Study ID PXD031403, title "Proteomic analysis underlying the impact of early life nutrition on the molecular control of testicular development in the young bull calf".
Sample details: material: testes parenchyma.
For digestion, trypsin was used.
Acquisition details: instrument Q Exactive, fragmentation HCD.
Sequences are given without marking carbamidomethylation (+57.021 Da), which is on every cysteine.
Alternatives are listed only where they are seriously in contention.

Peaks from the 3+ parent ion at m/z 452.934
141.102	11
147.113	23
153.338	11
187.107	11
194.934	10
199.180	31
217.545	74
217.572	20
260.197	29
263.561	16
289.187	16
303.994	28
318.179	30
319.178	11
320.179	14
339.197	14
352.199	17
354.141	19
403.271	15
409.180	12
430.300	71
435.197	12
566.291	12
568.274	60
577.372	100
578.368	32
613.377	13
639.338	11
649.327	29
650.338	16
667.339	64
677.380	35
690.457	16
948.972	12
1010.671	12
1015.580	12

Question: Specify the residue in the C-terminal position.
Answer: Lysine, K.

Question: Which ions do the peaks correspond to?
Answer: [(147.113, "y1 +K"), (260.197, "y2 +L"), (430.300, "y4 +GL"), (577.372, "y5 +F"), (289.187, "y5++"), (690.457, "y6 +L"), (352.199, "b3 +TIH"), (568.274, "b5 +TD"), (667.339, "b6 +V"), (649.327, "b6-H2O"), (318.179, "int LFG"), (354.141, "int HTD")]

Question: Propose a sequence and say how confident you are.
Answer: TIHTDVLFGLLK (0.99)